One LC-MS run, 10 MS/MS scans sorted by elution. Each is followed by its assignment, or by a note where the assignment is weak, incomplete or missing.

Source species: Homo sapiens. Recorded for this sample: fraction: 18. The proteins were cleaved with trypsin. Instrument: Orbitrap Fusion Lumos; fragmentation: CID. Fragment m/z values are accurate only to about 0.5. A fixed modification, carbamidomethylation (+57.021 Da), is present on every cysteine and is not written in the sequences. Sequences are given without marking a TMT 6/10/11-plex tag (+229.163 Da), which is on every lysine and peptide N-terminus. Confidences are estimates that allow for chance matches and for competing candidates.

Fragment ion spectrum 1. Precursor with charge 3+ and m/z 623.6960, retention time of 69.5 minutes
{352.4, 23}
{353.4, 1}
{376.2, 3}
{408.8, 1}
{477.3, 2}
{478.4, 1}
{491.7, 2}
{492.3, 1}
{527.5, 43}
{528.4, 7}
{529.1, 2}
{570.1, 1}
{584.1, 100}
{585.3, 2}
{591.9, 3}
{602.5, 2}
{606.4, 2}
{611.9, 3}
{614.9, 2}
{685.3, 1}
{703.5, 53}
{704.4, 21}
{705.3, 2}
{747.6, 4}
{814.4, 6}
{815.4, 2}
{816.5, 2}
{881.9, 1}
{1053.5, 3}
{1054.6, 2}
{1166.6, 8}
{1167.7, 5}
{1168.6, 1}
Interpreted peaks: y4 2+ at 352.4 | y1 at 376.2 | y2 at 477.3 | b9 2+ at 527.5 | b10 2+ at 584.1 | y3 at 606.4 | y4 at 703.5 | y4 13C at 704.4 | b13 2+ at 747.6 | b6 at 814.4 | b6 13C at 815.4 | y5 at 816.5 | b9 at 1053.5 | b9 13C at 1054.6 | b10 at 1166.6 | b10 13C at 1167.7
Assignment: SVPETAPAAIPETK 90%
Elemental formula: C78[13C]8H143N17[15N]2O26; Calculated mass: 1868.0661 Da; Precursor error: +0.1 ppm; Source protein: Double-stranded RNA-specific adenosine deaminase (ADAR, P55265); Position in protein: 371-384; Taxon: Homo sapiens

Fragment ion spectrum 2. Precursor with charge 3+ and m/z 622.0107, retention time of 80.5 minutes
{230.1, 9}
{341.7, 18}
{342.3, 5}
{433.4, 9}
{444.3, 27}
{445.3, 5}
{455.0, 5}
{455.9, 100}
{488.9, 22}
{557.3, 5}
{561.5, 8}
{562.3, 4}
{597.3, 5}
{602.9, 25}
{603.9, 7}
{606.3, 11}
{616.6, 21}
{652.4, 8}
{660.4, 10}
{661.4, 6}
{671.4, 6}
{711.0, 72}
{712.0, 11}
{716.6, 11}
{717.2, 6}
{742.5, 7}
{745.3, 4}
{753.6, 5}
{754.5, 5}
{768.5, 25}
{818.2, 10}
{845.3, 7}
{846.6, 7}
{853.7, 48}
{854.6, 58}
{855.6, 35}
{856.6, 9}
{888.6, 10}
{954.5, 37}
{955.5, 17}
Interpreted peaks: y2 at 433.4 | b2 at 444.3 | b2 13C at 445.3 | y6 2+ at 455.9 | b3 at 557.3 | y3 at 561.5 | y9 2+ at 597.3 | b9 2+ at 602.9 | b10 2+ at 652.4 | y4 at 660.4 | b4 at 671.4 | y11 2+ at 711.0 | b11 2+ at 716.6 | b5 at 742.5 | y12 2+ at 768.5 | b7 at 954.5 | b7 13C at 955.5
Assignment: VDINAPDVEVQGK with a sodium ion in place of a proton (+21.982 Da); the site is not settled 90%
Source protein: Neuroblast differentiation-associated protein AHNAK (AHNAK, Q09666); Position in protein: 3385-3397; Taxon: Homo sapiens

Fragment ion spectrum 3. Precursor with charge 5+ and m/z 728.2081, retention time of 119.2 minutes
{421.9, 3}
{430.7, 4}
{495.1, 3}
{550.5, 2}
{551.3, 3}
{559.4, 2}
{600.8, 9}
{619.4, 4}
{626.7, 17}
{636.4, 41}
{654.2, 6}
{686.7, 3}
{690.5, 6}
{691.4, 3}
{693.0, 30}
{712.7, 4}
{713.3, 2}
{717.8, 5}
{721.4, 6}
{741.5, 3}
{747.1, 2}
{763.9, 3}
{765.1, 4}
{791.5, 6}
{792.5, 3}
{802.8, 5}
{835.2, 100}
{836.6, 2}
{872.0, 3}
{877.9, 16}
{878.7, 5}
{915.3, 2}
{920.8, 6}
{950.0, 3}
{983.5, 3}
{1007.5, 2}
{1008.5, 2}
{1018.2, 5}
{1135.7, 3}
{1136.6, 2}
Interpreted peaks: b3 at 619.4 | b4 at 690.5 | b4 13C at 691.4 | b5 at 791.5 | b5 13C at 792.5 | y19 3+ at 835.2 | y20 3+ at 877.9 | b7 at 1007.5 | b8 at 1135.7
Assignment: YLIATSEQPIAALHRDEW[+3.9949]LRPEDLPIK 55%

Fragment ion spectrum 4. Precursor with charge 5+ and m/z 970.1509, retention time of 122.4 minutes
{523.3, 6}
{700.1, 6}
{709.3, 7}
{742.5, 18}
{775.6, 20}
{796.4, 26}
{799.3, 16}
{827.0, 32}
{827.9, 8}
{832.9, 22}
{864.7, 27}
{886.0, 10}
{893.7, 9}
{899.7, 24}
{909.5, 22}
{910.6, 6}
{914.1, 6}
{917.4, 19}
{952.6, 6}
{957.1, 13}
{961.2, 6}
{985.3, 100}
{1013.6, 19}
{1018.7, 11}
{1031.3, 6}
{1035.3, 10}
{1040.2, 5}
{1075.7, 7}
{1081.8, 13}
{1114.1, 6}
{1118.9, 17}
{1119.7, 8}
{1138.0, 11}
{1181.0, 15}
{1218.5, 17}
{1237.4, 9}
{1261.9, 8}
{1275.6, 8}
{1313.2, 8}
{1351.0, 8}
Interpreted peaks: y2 at 523.3 | y4 at 709.3 | y5 at 796.4 | b17-H2O 3+ at 827.0 | b17 3+ at 832.9 | b19 3+ at 899.7 | y6 at 909.5 | y6 13C at 910.6 | y22 3+ or b20-H2O 3+ at 917.4 | b11 2+ at 957.1 | b12 2+ at 1013.6 | b23 3+ at 1018.7 | y16 2+ at 1075.7 | b24 3+ at 1138.0 | b25 3+ at 1181.0 | b26 3+ at 1218.5 | b27 3+ at 1237.4 | y20 2+ at 1261.9 | b28 3+ at 1275.6 | b29 3+ at 1313.2 | b30 3+ at 1351.0
Assignment: KQSKPVTTPEEIAQVATISANGDKEIGNIISDAM[+15.9949]K isolated at M+1 95%
Elemental formula: C197[13C]20H367N48[15N]5O67S; Calculated mass: 4844.7183 Da; Source protein: 60 kDa heat shock protein, mitochondrial (HSPD1, P10809); Position in protein: 157-191; Taxon: Homo sapiens

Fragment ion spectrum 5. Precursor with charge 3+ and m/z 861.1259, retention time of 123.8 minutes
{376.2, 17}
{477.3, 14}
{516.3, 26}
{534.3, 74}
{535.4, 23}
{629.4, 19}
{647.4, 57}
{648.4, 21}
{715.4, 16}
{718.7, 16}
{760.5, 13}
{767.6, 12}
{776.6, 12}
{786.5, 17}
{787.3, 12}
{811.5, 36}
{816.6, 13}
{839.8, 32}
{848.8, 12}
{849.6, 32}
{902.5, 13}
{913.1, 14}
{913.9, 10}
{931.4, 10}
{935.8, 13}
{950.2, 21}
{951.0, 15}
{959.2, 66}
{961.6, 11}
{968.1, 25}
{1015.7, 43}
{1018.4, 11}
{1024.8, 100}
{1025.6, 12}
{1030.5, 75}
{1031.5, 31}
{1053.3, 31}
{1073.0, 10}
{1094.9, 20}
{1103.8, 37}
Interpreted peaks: y1 at 376.2 | y2 at 477.3 | y3-H2O at 516.3 | y3 at 534.3 | y3 13C at 535.4 | y4-H2O at 629.4 | y4 at 647.4 | y4 13C at 648.4 | b4 at 715.4 | y5 at 760.5 | y14-H2O 2+ at 767.6 | y14 2+ at 776.6 | b5 at 816.6 | b14 2+ at 839.8 | b16-H2O 2+ at 902.5 | b6 at 931.4 | b17-H2O 2+ at 959.2 | y8 at 961.6 | b17 2+ at 968.1 | b18-H2O 2+ at 1015.7 | b18 2+ at 1024.8 | b7 at 1030.5 | b7 13C at 1031.5 | b19 2+ at 1053.3 | b20 2+ at 1103.8
Assignment: EIGWTDVGGW[+3.9949]TGQGGSILGTK 80%

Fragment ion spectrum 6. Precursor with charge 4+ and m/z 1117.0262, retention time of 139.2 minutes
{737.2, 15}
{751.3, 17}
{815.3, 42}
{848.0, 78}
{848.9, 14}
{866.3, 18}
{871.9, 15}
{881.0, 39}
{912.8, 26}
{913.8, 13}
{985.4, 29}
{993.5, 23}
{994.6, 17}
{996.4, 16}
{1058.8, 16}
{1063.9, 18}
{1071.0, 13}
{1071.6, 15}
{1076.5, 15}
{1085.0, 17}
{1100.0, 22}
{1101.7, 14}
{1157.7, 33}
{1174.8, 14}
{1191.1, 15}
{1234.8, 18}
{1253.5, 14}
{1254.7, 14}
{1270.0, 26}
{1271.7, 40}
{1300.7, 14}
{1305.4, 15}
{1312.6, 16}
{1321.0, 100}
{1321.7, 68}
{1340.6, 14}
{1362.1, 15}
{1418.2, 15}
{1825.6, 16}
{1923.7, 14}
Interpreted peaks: y6 at 737.2 | b11 2+ at 751.3 | b12 2+ at 815.3 | b20 3+ at 848.0 | y7 at 866.3 | b13 2+ at 871.9 | b21 3+ at 881.0 | y15 2+ at 912.8 | b24 3+ or b15 2+ at 985.4 | b7 at 993.5 | b7 13C at 994.6 | b26 3+ at 1071.6 | b28 3+ or y29 3+ at 1157.7 | y20 2+ at 1191.1 | y10 at 1253.5 | b32 3+ at 1300.7 | y22 2+ at 1305.4 | b21 2+ at 1321.0 | y24 2+ at 1418.2 | y16 at 1923.7
Assignment: NPLPNIDHELQELLIDRGEDVPSEEEEEEENGFEDR isolated at M+1 80%

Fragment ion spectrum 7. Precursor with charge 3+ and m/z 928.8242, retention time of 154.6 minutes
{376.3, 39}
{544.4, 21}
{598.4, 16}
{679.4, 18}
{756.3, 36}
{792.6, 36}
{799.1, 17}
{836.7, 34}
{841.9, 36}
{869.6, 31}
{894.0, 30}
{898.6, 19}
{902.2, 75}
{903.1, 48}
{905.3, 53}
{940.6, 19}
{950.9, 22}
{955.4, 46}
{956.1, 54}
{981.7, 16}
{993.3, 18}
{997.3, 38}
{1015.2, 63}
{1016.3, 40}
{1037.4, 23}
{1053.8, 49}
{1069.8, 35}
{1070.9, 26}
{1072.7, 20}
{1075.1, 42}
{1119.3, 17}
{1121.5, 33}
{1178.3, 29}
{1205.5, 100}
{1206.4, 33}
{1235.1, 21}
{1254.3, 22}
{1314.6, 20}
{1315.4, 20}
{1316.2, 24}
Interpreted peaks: none
Assignment: no reliable match

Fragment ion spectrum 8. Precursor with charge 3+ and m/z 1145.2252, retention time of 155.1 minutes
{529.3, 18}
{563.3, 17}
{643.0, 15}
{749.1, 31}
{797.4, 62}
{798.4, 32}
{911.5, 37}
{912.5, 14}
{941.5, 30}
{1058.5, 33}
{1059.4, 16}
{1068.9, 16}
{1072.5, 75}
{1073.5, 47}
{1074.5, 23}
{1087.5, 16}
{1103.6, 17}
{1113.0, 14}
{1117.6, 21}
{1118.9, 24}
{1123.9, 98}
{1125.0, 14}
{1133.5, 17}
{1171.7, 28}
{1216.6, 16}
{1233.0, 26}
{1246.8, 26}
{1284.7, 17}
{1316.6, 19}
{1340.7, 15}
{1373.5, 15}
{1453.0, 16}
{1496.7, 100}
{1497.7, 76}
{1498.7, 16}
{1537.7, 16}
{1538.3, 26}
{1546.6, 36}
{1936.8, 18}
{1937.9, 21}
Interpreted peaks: b2 at 529.3 | y5 at 563.3 | y11 2+ at 643.0 | y13 2+ at 749.1 | y7 at 797.4 | y8 at 911.5 | y8 13C at 912.5 | b6 at 941.5 | y9 at 1058.5 | y9 13C at 1059.4 | b7 at 1072.5 | b7 13C at 1073.5 | y10 at 1171.7 | y22 2+ at 1246.8 | y11 at 1284.7 | b9 at 1316.6 | y26 2+ at 1453.0 | y13 at 1496.7 | y13 13C at 1497.7 | b25 2+ at 1537.7 | b11 at 1546.6 | b15 at 1936.8 | b15 13C at 1937.9
Assignment: LWPAEDMPFTESGM[+15.9949]VPDILFNPHGFPSR isolated at M+1 95%
Elemental formula: C155[13C]4H231N36[15N]O44S2; Calculated mass: 3431.6522 Da; Source protein: DNA-directed RNA polymerase I subunit RPA2 (POLR1B, Q9H9Y6); Position in protein: 896-923; Taxon: Homo sapiens

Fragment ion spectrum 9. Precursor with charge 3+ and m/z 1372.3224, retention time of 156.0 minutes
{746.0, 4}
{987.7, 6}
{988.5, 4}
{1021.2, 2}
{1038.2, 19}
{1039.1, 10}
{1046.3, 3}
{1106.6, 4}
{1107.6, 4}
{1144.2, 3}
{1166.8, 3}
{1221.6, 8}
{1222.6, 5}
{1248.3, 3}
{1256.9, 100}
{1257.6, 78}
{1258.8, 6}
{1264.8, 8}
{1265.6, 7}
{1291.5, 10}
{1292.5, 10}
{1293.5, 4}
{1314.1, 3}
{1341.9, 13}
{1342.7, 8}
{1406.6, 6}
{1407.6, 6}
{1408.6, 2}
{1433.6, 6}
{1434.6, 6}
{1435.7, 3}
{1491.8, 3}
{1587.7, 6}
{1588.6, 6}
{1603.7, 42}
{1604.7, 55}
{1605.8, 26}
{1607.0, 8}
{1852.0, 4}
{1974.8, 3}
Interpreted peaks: y17 2+ at 987.7 | y18 2+ at 1038.2 | y20 2+ at 1144.2 | y22 2+ at 1256.9 | y11 at 1291.5 | a9 at 1292.5 | y24 2+ at 1341.9 | y12 at 1406.6 | y12 13C at 1407.6 | b10 at 1433.6 | b10 13C at 1434.6 | b12 at 1603.7
Assignment: EAM[+15.9949]QQADDWLGIPQVITPEEIVDPNVDEHSVMTY 60%

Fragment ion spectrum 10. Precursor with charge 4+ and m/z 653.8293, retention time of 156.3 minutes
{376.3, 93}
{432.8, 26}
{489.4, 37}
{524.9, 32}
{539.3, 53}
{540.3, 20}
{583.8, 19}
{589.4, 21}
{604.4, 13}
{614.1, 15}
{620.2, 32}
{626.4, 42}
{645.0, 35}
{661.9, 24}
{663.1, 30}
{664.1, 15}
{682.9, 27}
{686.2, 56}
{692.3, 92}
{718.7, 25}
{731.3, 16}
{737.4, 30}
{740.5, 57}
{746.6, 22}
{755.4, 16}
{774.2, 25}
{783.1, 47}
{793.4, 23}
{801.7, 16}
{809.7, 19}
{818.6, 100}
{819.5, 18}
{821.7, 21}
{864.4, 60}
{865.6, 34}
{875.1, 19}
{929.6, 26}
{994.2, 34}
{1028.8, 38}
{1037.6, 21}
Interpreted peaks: y1 at 376.3 | b6 2+ at 432.8 | y2 at 539.3 | y2 13C at 540.3 | b9 2+ at 589.4 | y8 2+ at 604.4 | y3 at 626.4 | y9 2+ at 661.9 | y10 2+ at 718.7 | y4-H2O at 737.4 | y4 at 755.4 | y11 2+ at 783.1 | b5 at 793.4 | y12 2+ at 818.6 | b6 at 864.4 | b6 13C at 865.6 | y13 2+ at 875.1 | b15 2+ at 929.6 | b16 2+ at 994.2 | b17 2+ at 1037.6
Assignment: TAFDEAIAELDTLSEESYK and a sodium ion in place of a proton (+21.982 Da), position not fixed by the fragments 90%
Source protein: 14-3-3 protein zeta/delta (YWHAZ, P63104); Position in protein: 194-212; Taxon: Homo sapiens